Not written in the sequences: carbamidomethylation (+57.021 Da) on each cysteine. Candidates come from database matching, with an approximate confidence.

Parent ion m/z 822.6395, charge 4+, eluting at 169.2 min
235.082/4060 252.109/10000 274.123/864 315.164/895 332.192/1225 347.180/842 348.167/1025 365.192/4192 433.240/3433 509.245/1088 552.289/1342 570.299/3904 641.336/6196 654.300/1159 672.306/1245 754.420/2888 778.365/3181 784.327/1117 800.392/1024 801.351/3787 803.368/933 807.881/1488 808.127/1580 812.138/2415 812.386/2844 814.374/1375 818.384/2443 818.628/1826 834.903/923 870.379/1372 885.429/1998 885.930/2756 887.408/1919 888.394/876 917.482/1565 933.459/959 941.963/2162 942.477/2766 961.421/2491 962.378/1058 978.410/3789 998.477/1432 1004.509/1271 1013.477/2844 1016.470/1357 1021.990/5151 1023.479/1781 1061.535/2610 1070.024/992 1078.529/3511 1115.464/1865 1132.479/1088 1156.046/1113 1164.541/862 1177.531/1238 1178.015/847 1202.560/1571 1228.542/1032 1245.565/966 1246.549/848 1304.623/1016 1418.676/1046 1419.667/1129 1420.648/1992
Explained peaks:
mz,ion
332.192,y3
433.240,y4
570.299,y5
641.336,y6
754.420,y7
917.482,y8
1004.509,y9
1061.535,y10
1304.623,y12
778.365,y14 2+
834.903,y15 2+
885.429,y16 2+
941.963,y17 2+
1021.990,y18 2+
1078.529,y19 2+
252.109,b2
365.192,b3
509.245,b5
672.306,b6
801.351,b7
1132.479,b9
1245.565,b10
315.164,y3-NH3
552.289,y5-H2O
933.459,y17-NH3 2+
1013.477,y18-NH3 2+
1070.024,y19-NH3 2+
235.082,b2-NH3
347.180,b3-H2O
348.167,b3-NH3
654.300,b6-H2O
784.327,b7-NH3
1115.464,b9-NH3
1228.542,b10-NH3
818.384,prec-NH3 4+
274.123,int LC
818.628,prec-NH3 4+ 13C
885.930,y16 2+ 13C
Peptide call: NHLGSYECK[+43.0058]LCLTLHNNEGSYLAHTQGK
Estimated confidence: 99%
Competing matches: none
Error: +1.3 ppm | Matched intensity: 68% | Bonds covered: 20 of 27 | From protein: Splicing factor 3A subunit 2 (SF3A2, Q15428) | Protein positions: 49-76 | Stretches of unproven order: N1-H2, G4-S5, C8-K9, H15-N16, N17-E18, Q26-K28

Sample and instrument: The sample under study is from Homo sapiens. Experimental condition: strain: LoVo. Digestion: trypsin. Tandem mass spectra were obtained by HCD.